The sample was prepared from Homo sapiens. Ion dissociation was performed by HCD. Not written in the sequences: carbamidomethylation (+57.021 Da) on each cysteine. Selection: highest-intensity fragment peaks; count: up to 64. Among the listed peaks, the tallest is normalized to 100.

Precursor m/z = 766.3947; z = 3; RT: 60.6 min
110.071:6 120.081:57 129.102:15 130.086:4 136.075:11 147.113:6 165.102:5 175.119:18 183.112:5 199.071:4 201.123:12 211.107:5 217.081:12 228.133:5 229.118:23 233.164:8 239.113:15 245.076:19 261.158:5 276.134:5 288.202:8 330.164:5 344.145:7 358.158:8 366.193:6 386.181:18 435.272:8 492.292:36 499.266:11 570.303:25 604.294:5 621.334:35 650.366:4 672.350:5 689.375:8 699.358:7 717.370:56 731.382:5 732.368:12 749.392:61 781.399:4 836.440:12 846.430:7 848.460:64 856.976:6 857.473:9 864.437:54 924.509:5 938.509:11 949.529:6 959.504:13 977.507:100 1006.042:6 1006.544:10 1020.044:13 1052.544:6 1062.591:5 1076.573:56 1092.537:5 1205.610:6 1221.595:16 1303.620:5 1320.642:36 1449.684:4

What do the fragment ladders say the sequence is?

The neutral mass of the precursor (m/z 766.3947, 3+) is 2296.162 Da.

y ladder, starting at 19.018 for water plus a proton, read from the C-terminus:
y1 175.119: +156.101 = R
y2 288.202: +113.083 = L/I
y3 435.272: +147.070 = F
y4 492.292: +57.020 = G
y5 621.334: +129.042 = E
y6 749.392: +128.058 = Q
y7 848.460: +99.068 = V
y9 1076.573: +228.113 = a gap, perhaps D + L/I, or E + V, or M + P
y10 1205.610: +129.037 = E
Last y ion to whole peptide (MH+): 1091.56 = an unassigned stretch

Here is the b series, read from the N-terminus and starting from a proton (1.007):
b2 239.113: +238.106 = a gap, perhaps H + T
b3 386.181: +147.068 = F
b4 499.266: +113.085 = L/I
b5 570.303: +71.037 = A
b6 717.370: +147.067 = F
b7 864.437: +147.067 = F
b9 1092.537: +228.100 = a gap, perhaps D + L/I, or E + V, or M + P, or N + N
b10 1221.595: +129.058 = E

What the steps support is <238.106>FLAFF<228.100>E<228.113>VQEGFLR; they leave the rest open. L = Leu or Ile.

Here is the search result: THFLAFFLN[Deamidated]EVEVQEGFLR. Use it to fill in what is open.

The gap of 238.106 is TH, calculated 238.107.
The gap of 228.100 is LN[Deamidated], calculated 228.111.
The gap of 228.113 is VE, calculated 228.111.
The peptide's calculated mass is 2296.153 Da.

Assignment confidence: probable
Peak annotations: 848.460 -> y(7), 749.392 -> y(6), 120.081 -> imm. F, 1076.573 -> y(9), 717.370 -> b(6), 864.437 -> b(7), 492.292 -> y(4), 621.334 -> y(5), 570.303 -> b(5), 229.118 -> internal LN[Deamidated], 245.076 -> internal N[Deamidated]E, 386.181 -> b(3), 175.119 -> y(1), 1221.595 -> b(10), 239.113 -> b(2), 959.504 -> b(8)-18, 217.081 -> internal N[Deamidated]E-28, 201.123 -> internal LN[Deamidated]-28, 836.440 -> a(7), 732.368 -> y(6)-17, 499.266 -> b(4), 288.202 -> y(2), 233.164 -> internal FL-28, 689.375 -> a(6), 358.158 -> internal LN[Deamidated]E, 435.272 -> y(3), 846.430 -> b(7)-18, 699.358 -> b(6)-18, 344.145 -> internal N[Deamidated]EV, 366.193 -> y(6)-18(2+), 1205.610 -> y(10), 110.071 -> imm. H, 228.133 -> internal VQ, 1303.620 -> b(11)-17, 1092.537 -> b(9), 261.158 -> internal FL, 731.382 -> y(6)-18